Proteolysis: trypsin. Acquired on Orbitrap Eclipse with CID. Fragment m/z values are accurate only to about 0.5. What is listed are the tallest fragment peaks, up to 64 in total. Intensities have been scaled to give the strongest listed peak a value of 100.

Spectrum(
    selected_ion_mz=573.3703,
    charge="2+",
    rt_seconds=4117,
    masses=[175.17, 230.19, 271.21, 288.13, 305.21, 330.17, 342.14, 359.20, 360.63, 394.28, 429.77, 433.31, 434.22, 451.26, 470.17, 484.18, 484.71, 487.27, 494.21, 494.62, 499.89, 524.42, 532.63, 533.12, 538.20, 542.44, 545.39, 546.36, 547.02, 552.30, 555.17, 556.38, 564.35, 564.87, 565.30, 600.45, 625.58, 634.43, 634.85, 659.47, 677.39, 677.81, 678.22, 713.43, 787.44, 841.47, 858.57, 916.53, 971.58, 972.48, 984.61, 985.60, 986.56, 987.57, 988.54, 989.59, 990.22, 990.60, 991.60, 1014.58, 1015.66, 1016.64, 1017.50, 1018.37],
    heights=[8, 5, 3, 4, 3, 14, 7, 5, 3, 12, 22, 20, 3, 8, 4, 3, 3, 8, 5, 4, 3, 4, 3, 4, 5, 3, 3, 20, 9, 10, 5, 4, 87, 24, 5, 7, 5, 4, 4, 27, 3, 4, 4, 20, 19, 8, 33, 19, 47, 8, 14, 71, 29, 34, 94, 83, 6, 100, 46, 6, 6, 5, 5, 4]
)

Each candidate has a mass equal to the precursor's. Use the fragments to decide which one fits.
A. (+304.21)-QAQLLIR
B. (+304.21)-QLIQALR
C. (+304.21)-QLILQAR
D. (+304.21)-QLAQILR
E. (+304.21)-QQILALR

(B)

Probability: 95%
Assignments: 175.17 (y1); 271.21 (y2-NH3); 288.13 (y2); 342.14 (y3-NH3); 359.20 (y3); 433.31 (b1); 434.22 (b1 M+1); 470.17 (y4-NH3); 487.27 (y4); 546.36 (b2); 564.35 (precursor-H2O++); 600.45 (y5); 659.47 (b3); 713.43 (y6); 787.44 (b4); 841.47 (b5-NH3); 858.57 (b5); 971.58 (b6); 972.48 (b6 M+1)